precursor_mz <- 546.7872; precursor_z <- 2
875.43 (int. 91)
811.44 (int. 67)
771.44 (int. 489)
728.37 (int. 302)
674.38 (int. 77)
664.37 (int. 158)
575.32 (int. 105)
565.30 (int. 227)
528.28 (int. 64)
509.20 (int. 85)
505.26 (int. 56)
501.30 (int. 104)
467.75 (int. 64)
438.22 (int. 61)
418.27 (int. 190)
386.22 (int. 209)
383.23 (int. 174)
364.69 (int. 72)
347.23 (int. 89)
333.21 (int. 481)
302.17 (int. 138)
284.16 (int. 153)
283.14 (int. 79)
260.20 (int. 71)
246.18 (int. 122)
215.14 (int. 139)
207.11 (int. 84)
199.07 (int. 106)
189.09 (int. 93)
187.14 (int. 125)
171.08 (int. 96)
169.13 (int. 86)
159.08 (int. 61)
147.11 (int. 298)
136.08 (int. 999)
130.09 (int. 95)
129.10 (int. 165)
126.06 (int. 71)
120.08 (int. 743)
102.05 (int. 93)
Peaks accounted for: y5 at 575.32, y6 at 674.38, y7 at 771.44, y7++ at 386.22, y8++ at 467.75, b2 at 159.08, immonium E at 102.05, immonium Y at 136.08
Best hit: SAYPVELGTR (90%)
Intensity explained: 30%
Cleavages seen: 4 of 9
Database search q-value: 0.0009
Residues whose order the peaks leave open: S1-A2, E6-R10
Looks chimeric with: ESFYM[+15.9949]ASLK, 2+, precursor 546.25. Ions: y1 at 147.11, y2 at 260.20, y3 at 347.23, y4 at 418.27, y5 at 565.30, y6 at 728.37, y7 at 875.43

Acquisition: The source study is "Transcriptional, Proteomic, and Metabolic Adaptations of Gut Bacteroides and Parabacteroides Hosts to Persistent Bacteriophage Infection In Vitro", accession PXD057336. enzyme=trypsin. Which instrument and fragmentation? Orbitrap Exploris 480 and HCD.